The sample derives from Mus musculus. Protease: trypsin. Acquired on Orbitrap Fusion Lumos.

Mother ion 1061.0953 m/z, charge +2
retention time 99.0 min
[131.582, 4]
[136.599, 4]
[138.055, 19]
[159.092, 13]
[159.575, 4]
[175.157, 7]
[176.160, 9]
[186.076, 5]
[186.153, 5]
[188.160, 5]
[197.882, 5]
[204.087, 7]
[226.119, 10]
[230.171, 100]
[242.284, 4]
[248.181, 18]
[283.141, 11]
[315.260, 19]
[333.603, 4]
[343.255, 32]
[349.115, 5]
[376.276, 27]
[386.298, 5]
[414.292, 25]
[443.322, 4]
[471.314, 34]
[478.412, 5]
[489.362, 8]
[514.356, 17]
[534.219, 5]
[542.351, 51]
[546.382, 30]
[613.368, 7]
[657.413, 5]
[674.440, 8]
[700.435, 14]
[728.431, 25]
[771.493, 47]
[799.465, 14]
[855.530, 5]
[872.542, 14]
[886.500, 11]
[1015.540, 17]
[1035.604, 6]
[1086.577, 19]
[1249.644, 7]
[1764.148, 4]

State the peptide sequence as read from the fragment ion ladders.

Neutral mass 2120.176 Da (precursor m/z 1061.0953, 2+).

y ladder, read from the C-terminal end, beginning with water plus a proton (19.018):
y1 376.276: +357.258 = K(+229.16)
y2 489.362: +113.086 = L/I
y3 546.382: +57.020 = G
y4 674.440: +128.058 = Q
y5 771.493: +97.053 = P
y6 872.542: +101.049 = T
y7 1035.604: +163.062 = Y
Taking the last y ion from MH+ leaves 1085.58 = a gap, left open

b-ion series, N-terminus onward, starting at 1.007 (a proton):
b1 343.255: +342.248 = L/I with the terminal +229.16
b2 414.292: +71.037 = A
b3 471.314: +57.022 = G
b4 542.351: +71.037 = A
b5 728.431: +186.080 = W
b6 799.465: +71.034 = A
b7 886.500: +87.035 = S
b8 1015.540: +129.040 = E
b9 1086.577: +71.037 = A
b10 1249.644: +163.067 = Y

Match: [+229.1629]-LAGAWASEAYTPQGLK[+229.1629], calculated mass 2120.167 Da. The mass differences alone cannot distinguish L from I.

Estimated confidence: 99%
Annotation:
* 159.092 = Imm-W
* 226.119 = int. PQ
* 230.171 = tag ion
* 283.141 = int. PQG
* 315.260 = a1
* 343.255 = b1
* 376.276 = y1
* 386.298 = a2
* 414.292 = b2
* 443.322 = a3
* 471.314 = b3
* 489.362 = y2
* 514.356 = a4
* 542.351 = b4
* 546.382 = y3
* 657.413 = y4-NH3
* 674.440 = y4
* 700.435 = a5
* 728.431 = b5
* 771.493 = y5
* 799.465 = b6
* 872.542 = y6
* 886.500 = b7
* 1015.540 = b8
* 1035.604 = y7
* 1086.577 = b9
* 1249.644 = b10